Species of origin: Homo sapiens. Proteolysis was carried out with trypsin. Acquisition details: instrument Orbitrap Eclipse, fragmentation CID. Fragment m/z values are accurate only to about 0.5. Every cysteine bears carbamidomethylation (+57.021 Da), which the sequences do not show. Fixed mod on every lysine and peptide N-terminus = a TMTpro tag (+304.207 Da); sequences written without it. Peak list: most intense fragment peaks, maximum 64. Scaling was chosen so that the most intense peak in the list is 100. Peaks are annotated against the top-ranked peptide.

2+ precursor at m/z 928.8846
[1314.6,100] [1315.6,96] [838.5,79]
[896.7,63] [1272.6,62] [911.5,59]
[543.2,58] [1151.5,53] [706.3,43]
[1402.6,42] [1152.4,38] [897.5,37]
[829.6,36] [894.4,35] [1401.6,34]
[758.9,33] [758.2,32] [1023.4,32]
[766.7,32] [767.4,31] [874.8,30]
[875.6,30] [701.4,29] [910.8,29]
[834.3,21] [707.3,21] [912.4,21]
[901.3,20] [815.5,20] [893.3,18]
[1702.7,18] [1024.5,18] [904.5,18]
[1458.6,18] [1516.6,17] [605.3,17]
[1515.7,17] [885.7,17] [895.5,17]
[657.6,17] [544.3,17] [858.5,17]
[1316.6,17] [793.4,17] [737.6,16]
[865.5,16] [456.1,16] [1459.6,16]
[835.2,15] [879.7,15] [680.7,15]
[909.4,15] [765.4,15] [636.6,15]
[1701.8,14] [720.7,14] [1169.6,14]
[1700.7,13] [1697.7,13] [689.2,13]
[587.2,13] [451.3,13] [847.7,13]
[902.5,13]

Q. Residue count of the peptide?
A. 12 residues long.

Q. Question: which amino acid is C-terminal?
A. Y, tyrosine.

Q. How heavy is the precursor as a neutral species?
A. Subtract 1.00728 from the m/z and multiply the result by 2: 1855.755 Da.

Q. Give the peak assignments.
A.
456.1	y(4)
543.2	y(5)
544.3	y(5) 13C
605.3	b(2)
706.3	y(6)
707.3	y(6) 13C
765.4	b(3)
834.3	y(7)
894.4	b(4)
895.5	b(4) 13C
1023.4	b(5)
1024.5	b(5) 13C
1151.5	b(6)
1152.4	b(6) 13C
1314.6	b(7)
1315.6	b(7) 13C
1401.6	b(8)
1458.6	b(9)
1459.6	b(9) 13C
1515.7	b(10)
1516.6	b(10) 13C

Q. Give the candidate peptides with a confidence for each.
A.
#1 NWCEEQYSGGCY (confidence 99%)

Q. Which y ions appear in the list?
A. y4, y5, y6 and y7.